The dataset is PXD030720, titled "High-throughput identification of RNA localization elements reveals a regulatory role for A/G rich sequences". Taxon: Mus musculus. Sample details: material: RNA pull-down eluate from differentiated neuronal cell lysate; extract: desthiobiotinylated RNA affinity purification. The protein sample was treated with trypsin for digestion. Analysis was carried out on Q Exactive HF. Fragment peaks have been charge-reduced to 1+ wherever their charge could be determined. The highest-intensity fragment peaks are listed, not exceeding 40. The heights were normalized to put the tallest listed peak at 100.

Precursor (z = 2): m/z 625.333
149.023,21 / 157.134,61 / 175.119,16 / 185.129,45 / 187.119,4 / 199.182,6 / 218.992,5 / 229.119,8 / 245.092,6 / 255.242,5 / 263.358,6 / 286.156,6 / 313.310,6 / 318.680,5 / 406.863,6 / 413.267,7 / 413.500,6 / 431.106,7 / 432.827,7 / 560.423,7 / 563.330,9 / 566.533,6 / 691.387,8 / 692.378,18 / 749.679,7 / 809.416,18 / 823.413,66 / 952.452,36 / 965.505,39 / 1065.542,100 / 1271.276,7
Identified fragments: 175.119: y1, 563.330: y4, 692.378: y5, 823.413: y6, 952.452: y7, 1065.542: y8, 185.129: b2, 157.134: a2
Ranking:
#1 AILEMEQFIR: 99%
Modified residues: none | Elemental formula: C56H92N14O16S | Matched intensity: 64% | Backbone bonds with an ion: 6 of 9 | Order not fixed by the main ion series: A1-I2, Q7-I9